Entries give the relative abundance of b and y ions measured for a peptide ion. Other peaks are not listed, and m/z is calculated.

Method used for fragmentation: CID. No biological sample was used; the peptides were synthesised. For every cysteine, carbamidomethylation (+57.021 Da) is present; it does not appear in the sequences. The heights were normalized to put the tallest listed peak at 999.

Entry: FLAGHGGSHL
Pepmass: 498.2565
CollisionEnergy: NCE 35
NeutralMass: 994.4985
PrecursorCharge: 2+
x: [261.160, 269.161, 292.153, 304.151, 332.197, 332.662, 356.193, 364.180, 368.180, 389.218, 413.214, 424.722, 432.709, 470.236, 526.277, 583.299, 607.295, 640.320, 664.316, 727.352, 735.353, 848.437, 864.411]
rel: [315, 44, 4, 136, 147, 147, 18, 5, 911, 32, 66, 285, 552, 667, 156, 39, 185, 16, 334, 49, 999, 25, 55]
label: ["b2", "y2", "b6++", "y6++", "b3", "y7++", "y3", "b8++", "y8++", "b4", "y4", "y9++", "b9++", "y5", "b5", "b6", "y6", "b7", "y7", "b8", "y8", "y9", "b9"]

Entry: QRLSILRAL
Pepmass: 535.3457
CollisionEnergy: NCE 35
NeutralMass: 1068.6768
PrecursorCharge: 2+
x: [203.139, 243.145, 285.167, 293.208, 356.229, 359.240, 393.266, 398.251, 434.280, 469.798, 471.316, 472.324, 485.283, 585.408, 598.367, 672.440, 711.451, 785.524, 938.589, 941.625]
rel: [79, 43, 158, 31, 37, 116, 55, 83, 999, 812, 136, 316, 140, 125, 182, 345, 253, 577, 98, 39]
label: ["y2", "b4++", "b2", "y5++", "b6++", "y3", "y7++", "b3", "b7++", "b8++", "y8++", "y4", "b4", "y5", "b5", "y6", "b6", "y7", "b8", "y8"]

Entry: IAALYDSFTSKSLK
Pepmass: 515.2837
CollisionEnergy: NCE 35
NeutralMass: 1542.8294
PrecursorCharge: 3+
x: [147.113, 174.118, 185.128, 238.166, 256.166, 260.197, 332.205, 347.229, 369.250, 405.740, 449.256, 475.324, 506.769, 532.313, 562.356, 588.301, 599.311, 642.827, 644.843, 647.340, 663.404, 699.369, 715.880, 734.372, 810.472, 881.440, 897.504, 982.488, 1012.531, 1069.520, 1175.594, 1197.615, 1288.678]
rel: [1, 1, 391, 1, 154, 3, 10, 19, 68, 14, 154, 5, 140, 13, 14, 527, 3, 8, 648, 40, 34, 5, 999, 5, 5, 2, 18, 1, 9, 1, 3, 1, 1]
label: ["y1", "y3++", "b2", "y4++", "b3", "y2", "y6++", "y3", "b4", "y7++", "y8++", "y4", "y9++", "b5", "y5", "y10++", "b11++", "b12++", "y11++", "b6", "y6", "b13++", "y13++", "b7", "y7", "b8", "y8", "b9", "y9", "b10", "y10", "b11", "y11"]

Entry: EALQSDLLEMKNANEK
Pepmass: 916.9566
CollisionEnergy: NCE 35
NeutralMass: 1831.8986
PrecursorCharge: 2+
x: [276.155, 314.171, 390.198, 442.230, 461.235, 482.232, 529.262, 575.278, 595.316, 644.289, 652.829, 696.345, 703.373, 722.361, 757.373, 760.375, 779.383, 816.917, 834.414, 843.904, 852.435, 870.457, 963.456, 999.499, 1076.541, 1130.540, 1189.625, 1258.635, 1304.651, 1372.678, 1391.683, 1443.715, 1519.742, 1557.758, 1632.826, 1686.800, 1703.863]
rel: [21, 53, 112, 49, 128, 6, 49, 608, 102, 140, 71, 179, 544, 104, 94, 419, 23, 982, 999, 299, 675, 207, 971, 211, 765, 183, 882, 60, 359, 83, 687, 95, 83, 148, 16, 165, 24]
label: ["y2", "b3", "y3", "b4", "y4", "y8++", "b5", "y5", "y10++", "b6", "y11++", "y12++", "y6", "b13++", "b7", "y13++", "b14++", "y14++", "y7", "b15++", "y15++", "b8", "y8", "b9", "y9", "b10", "y10", "b11", "y11", "b12", "y12", "b13", "y13", "b14", "y14", "b15", "y15"]

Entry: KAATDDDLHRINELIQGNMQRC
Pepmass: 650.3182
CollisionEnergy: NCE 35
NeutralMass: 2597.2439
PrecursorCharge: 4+
x: [179.048, 200.139, 232.108, 244.129, 271.176, 297.628, 323.154, 335.150, 354.649, 359.156, 372.224, 375.188, 383.160, 412.883, 463.208, 484.228, 487.251, 503.731, 560.273, 562.278, 594.249, 618.820, 624.795, 627.989, 630.994, 675.842, 704.674, 708.292, 712.688, 717.305, 738.358, 740.363, 755.374, 765.313, 776.699, 796.905, 800.378, 816.409, 830.389, 853.447, 893.372, 917.476, 941.480, 945.987, 967.448, 1003.008, 1006.456, 1056.507, 1068.529, 1119.540, 1123.549, 1132.558, 1210.609, 1235.582, 1236.633, 1248.582, 1350.676, 1362.625]
rel: [1, 2, 2, 6, 2, 23, 11, 97, 16, 6, 7, 13, 40, 10, 221, 15, 21, 56, 130, 27, 159, 27, 38, 76, 283, 18, 11, 135, 272, 96, 7, 196, 91, 452, 17, 999, 30, 19, 26, 985, 299, 227, 7, 52, 6, 104, 31, 3, 20, 4, 12, 1, 1, 1, 1, 1, 1, 1]
label: ["y1", "b2", "y3++", "b5++", "b3", "y4++", "b9+++", "y2", "y5++", "b7++", "b4", "b10+++", "y6++", "b11+++", "y3", "b9++", "b5", "y8++", "y9++", "b10++", "y4", "b11++", "y10++", "y15+++", "b17+++", "b12++", "y17+++", "y5", "b19+++", "b7", "y12++", "b13++", "b20+++", "y6", "y19+++", "b14++", "y20+++", "y13++", "b8", "b15++", "y7", "b16++", "y15++", "b17++", "b9", "b18++", "y8", "y17++", "b19++", "y9", "b10", "b20++", "b21++", "y21++", "b11", "y10", "b12", "y11"]

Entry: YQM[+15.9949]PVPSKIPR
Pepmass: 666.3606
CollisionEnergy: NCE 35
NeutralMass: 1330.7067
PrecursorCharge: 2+
x: [272.172, 292.129, 349.221, 385.256, 398.756, 439.165, 447.282, 474.236, 513.351, 520.800, 530.778, 579.305, 584.829, 600.383, 635.286, 697.436, 732.339, 796.504, 819.371, 893.557, 947.466, 1040.592, 1060.550, 1157.602, 1168.651]
rel: [78, 225, 6, 43, 25, 154, 18, 19, 21, 371, 5, 32, 48, 72, 999, 422, 7, 20, 15, 837, 23, 163, 62, 17, 14]
label: ["y2", "b2", "y6++", "y3", "y7++", "b3", "y8++", "b8++", "y4", "y9++", "b9++", "b10++", "y10++", "y5", "b5", "y6", "b6", "y7", "b7", "y8", "b8", "y9", "b9", "b10", "y10"]

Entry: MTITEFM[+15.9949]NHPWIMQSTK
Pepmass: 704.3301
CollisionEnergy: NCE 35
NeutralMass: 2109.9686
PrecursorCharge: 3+
x: [232.129, 233.095, 248.160, 335.193, 346.180, 354.191, 447.227, 447.231, 463.251, 495.758, 561.241, 564.287, 576.270, 594.292, 609.768, 621.308, 694.826, 707.376, 723.338, 759.349, 768.360, 824.870, 832.882, 870.374, 883.405, 893.455, 932.415, 939.948, 982.939, 984.417, 990.471, 990.508, 1121.475, 1127.567, 1218.528, 1241.609, 1388.645, 1404.608]
rel: [2, 39, 2, 6, 15, 4, 35, 35, 10, 29, 13, 13, 35, 23, 9, 107, 44, 5, 11, 17, 377, 29, 369, 15, 999, 10, 19, 961, 34, 9, 341, 341, 13, 2, 1, 1, 1, 1]
label: ["y4++", "b2", "y2", "y3", "b3", "y6++", "b4", "y7++", "y4", "y8++", "b9++", "y9++", "b5", "y5", "b10++", "y10++", "y11++", "y6", "b6", "b12++", "y12++", "b13++", "y13++", "b7", "y14++", "y7", "b15++", "y15++", "b16++", "b8", "y16++", "y8", "b9", "y9", "b10", "y10", "y11", "b11"]